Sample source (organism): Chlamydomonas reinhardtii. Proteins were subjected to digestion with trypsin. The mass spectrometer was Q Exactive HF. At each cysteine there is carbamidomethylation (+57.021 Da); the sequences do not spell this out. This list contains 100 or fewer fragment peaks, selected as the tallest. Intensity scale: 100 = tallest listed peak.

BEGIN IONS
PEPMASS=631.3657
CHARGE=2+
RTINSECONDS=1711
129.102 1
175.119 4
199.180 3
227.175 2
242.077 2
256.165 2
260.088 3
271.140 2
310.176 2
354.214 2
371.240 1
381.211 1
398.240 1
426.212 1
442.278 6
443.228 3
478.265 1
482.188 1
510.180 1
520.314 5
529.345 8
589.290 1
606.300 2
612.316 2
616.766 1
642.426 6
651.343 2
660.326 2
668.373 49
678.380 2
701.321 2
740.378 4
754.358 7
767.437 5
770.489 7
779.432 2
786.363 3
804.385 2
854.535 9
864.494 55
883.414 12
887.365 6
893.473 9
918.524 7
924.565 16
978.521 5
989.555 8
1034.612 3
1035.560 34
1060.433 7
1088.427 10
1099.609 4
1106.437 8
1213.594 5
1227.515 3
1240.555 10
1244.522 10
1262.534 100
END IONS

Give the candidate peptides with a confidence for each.
LLGNPVPEAPVR (confidence 99%)

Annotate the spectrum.
175.12 -> y1 | 199.18 -> a2 | 227.18 -> b2 | 354.21 -> y3-17 | 371.24 -> y3 | 381.21 -> b4-17 | 398.24 -> b4 | 442.28 -> y4 | 478.27 -> b5-17 | 651.34 -> y6-17 | 668.37 -> y6 | 767.44 -> y7 | 864.49 -> y8 | 1035.56 -> y10
Likely co-fragmented peptide: GVVLNTASPIYK, charge 2, m/z 631.36; its peaks: 256.17 -> b3 | 310.18 -> y2 | 520.31 -> y4 | 678.38 -> y6 | 779.43 -> y7 | 893.47 -> y8